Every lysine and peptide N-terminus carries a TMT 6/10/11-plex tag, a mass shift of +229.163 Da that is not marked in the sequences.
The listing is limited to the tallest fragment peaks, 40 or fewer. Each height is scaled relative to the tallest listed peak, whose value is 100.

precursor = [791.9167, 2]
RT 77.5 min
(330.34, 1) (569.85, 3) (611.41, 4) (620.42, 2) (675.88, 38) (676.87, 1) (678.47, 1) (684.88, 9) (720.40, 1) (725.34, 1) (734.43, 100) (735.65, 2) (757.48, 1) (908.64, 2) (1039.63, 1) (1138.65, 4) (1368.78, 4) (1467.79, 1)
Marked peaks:
678.47 → b4
908.64 → b6 +TE
1039.63 → b7 +M
1138.65 → b8 +V
569.85 → b8²⁺
620.42 → b9²⁺ +T
1368.78 → b10 +E
684.88 → b10²⁺
1467.79 → b11 +V
Potential peptides: {"TFTVTEMVTEVP": "good"}
Elemental formula: C68[13C]4H116N13[15N]O23S | Explained intensity: 15% | Bond coverage: 7 of 11 | Source protein: Immunoglobulin G-binding protein G (spg, P06654) | Precursor neutral mass: 1581.819 Da | Peptide ends: one end was not made by the enzyme | Order not shown by the fragments: T1-V4, T5-E6

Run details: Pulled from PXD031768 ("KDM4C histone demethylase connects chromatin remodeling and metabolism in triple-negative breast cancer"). The sample was obtained from Homo sapiens. Sample conditions: extract: KDM4C chromatin immunoprecipitation (RIME). The protease used was trypsin. Precursors were fragmented using CID; instrument: LTQ Orbitrap Velos. Fragment tolerance: 0.5 m/z.